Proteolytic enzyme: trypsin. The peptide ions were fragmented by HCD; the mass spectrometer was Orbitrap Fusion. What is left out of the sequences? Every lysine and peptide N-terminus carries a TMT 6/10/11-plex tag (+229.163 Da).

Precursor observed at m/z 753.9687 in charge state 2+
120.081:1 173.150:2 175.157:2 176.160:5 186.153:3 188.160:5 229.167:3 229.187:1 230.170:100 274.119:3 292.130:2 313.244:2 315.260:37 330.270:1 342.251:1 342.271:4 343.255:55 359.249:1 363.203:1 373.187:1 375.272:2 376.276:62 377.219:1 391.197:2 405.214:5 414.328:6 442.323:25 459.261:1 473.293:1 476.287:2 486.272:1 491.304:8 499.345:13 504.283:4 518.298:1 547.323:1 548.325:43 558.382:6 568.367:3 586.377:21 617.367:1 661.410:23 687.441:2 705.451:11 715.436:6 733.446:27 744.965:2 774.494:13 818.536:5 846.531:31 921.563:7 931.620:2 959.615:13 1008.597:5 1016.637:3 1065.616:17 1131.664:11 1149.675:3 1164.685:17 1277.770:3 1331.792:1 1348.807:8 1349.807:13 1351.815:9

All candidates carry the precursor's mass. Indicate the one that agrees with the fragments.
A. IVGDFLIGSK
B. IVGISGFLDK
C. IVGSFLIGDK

C = IVGSFLIGDK.

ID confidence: near certain, 99%
What each peak is:
120.081 → imm. F
230.170 → intact tag
274.119 → internal-GSF-18
292.130 → internal-GSF
315.260 → a1
343.255 → b1
359.249 → y1-17
376.276 → y1
391.197 → internal-VGSF
405.214 → internal-GSFL
414.328 → a2
442.323 → b2
473.293 → y2-18
491.304 → y2
499.345 → b3
548.325 → y3
558.382 → a4
568.367 → b4-18
586.377 → b4
661.410 → y4
705.451 → a5
715.436 → b5-18
733.446 → b5
744.965 → p-18(2+)
774.494 → y5
818.536 → a6
846.531 → b6
921.563 → y6
931.620 → a7
959.615 → b7
1008.597 → y7
1016.637 → b8
1065.616 → y8
1131.664 → b9
1164.685 → y9